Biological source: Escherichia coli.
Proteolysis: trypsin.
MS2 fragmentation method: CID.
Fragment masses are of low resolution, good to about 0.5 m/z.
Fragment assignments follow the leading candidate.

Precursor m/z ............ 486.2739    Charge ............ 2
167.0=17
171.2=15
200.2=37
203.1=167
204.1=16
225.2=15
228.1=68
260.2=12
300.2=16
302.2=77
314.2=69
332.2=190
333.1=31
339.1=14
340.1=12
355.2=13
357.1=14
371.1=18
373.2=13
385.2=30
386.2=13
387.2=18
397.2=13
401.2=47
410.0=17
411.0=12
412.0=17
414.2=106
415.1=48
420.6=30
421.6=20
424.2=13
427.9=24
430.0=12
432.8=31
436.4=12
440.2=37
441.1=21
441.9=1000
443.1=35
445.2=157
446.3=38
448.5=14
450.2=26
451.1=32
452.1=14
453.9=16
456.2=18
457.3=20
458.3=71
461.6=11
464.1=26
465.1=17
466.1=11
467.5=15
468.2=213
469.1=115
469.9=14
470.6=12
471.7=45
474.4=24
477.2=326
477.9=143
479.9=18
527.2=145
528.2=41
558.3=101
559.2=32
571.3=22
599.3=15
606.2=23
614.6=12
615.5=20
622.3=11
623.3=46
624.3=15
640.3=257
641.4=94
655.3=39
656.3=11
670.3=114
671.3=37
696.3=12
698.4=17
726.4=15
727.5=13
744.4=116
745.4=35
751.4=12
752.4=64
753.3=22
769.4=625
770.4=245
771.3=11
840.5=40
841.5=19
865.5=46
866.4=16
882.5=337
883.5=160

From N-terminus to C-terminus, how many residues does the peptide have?
9 amino acid residues.

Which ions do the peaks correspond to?
203.1 y2+; 332.2 y3+; 445.2 y4+; 558.3 y5+; 744.4 y7+; 228.1 b2+; 414.2 b4+; 527.2 b5+; 640.3 b6+; 769.4 b7+; 882.5 b8+; 314.2 y3-H2O+; 623.3 b6-NH3+; 752.4 b7-NH3+; 865.5 b8-NH3+; 200.2 a2+; 477.2 p-H2O++; 446.3 y4+ 13C; 528.2 b5+ 13C; 559.2 y5+ 13C; 624.3 b6-NH3+ 13C; 641.4 b6+ 13C; 745.4 y7+ 13C; 753.3 b7-NH3+ 13C; 770.4 b7+ 13C; 866.4 b8-NH3+ 13C; 883.5 b8+ 13C

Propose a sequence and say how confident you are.
NIGEILELA
Estimated probability: 0.98